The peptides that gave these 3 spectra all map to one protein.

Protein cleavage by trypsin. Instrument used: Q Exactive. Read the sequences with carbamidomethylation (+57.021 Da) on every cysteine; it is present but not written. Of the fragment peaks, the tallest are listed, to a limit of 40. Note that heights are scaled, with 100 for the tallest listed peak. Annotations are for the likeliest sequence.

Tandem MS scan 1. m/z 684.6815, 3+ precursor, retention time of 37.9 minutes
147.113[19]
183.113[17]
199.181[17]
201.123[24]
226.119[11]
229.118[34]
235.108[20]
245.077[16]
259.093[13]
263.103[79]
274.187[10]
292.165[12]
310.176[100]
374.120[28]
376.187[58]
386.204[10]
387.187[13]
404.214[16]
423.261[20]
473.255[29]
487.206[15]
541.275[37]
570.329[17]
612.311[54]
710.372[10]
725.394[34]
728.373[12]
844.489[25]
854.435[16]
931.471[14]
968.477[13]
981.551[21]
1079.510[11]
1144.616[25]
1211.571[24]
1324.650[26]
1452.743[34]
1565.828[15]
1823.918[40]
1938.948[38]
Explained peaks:
- 147.113: y1
- 201.123: a2
- 229.118: b2
- 245.077: internal-DE
- 259.093: internal-EE
- 374.120: internal-DEE
- 386.204: y3-H2O
- 387.187: y3-NH3
- 404.214: y3
- 487.206: b4
- 541.275: y4
- 612.311: y5
- 710.372: b6-H2O
- 725.394: y6
- 728.373: b6
- 854.435: y7
- 968.477: y8
- 1079.510: y9-NH3
- 1211.571: y10
- 1324.650: y11
- 1452.743: y12
- 1565.828: y13
- 1823.918: y15
- 1938.948: y16
Candidate peptides:
1) LDEEIKLDQNEIAHQEK | firm, 99%

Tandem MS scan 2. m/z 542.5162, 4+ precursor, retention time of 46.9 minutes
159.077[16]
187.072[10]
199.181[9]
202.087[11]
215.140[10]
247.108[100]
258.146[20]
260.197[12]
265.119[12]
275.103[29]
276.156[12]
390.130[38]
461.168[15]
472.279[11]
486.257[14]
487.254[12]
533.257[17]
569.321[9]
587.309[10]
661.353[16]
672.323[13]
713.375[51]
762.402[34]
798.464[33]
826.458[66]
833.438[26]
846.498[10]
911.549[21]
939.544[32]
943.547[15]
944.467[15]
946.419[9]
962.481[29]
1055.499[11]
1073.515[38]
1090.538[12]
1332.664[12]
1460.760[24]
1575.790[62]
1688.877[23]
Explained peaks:
- 159.077: internal-DA-CO
- 187.072: internal-DA
- 258.146: y2-H2O
- 265.119: a2
- 275.103: b2-H2O
- 276.156: y2
- 390.130: b3-H2O
- 461.168: b4-H2O
- 486.257: internal-LDKE
- 487.254: internal-TKQE
- 533.257: y4
- 587.309: y15^3+
- 661.353: y5
- 762.402: y6
- 833.438: y7
- 944.467: y8-H2O
- 946.419: b8-H2O
- 962.481: y8
- 1073.515: y9-NH3
- 1090.538: y9
- 1332.664: y11
- 1460.760: y12
- 1575.790: y13
- 1688.877: y14
Candidate peptides:
1) EYDALDKEIQEATKQEEK | firm, 99%

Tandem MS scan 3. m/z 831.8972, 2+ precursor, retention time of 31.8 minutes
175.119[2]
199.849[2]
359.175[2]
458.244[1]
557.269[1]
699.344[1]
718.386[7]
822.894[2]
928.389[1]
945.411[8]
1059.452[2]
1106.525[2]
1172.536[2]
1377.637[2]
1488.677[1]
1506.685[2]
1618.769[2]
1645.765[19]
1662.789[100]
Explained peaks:
- 175.119: y1
- 557.269: b5
- 699.344: b7
- 718.386: y6
- 822.894: parent-H2O^2+
- 928.389: b9-NH3
- 945.411: b9
- 1059.452: b10
- 1106.525: y10
- 1172.536: b11
- 1377.637: y13
- 1488.677: b14
- 1506.685: y14
- 1662.789: parent
Candidate peptides:
1) REAAEAAMDNISTQR | firm, 99%

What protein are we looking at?
Nucleic acid-binding protein (FUT82_13300, A0A0B7GRU6, Treponema phagedenis).

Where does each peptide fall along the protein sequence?
REAAEAAMDNISTQR (76-90), EYDALDKEIQEATKQEEK (91-108), LDEEIKLDQNEIAHQEK (123-139).

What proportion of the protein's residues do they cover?
The protein has 272 residues and they cover 50 of them (18%).